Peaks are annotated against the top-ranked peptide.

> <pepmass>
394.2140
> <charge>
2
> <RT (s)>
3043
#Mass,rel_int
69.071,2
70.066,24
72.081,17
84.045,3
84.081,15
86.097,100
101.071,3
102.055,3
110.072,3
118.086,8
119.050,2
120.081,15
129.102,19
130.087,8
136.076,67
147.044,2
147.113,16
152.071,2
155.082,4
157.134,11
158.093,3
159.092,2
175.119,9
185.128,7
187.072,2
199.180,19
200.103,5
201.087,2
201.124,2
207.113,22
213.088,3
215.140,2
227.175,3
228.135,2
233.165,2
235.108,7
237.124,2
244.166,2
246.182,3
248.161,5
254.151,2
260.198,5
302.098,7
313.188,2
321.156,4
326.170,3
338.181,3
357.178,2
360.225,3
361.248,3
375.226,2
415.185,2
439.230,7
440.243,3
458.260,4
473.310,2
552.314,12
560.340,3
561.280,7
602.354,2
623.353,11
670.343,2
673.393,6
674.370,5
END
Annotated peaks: no assignments
Top hit: no confident match
Precursor neutral mass: 786.413 Da

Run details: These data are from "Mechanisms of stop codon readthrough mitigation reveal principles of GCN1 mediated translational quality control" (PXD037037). Species in the dataset: Caenorhabditis elegans and Homo sapiens. Protein cleavage by trypsin. How were the spectra acquired? On Q Exactive HF, using HCD.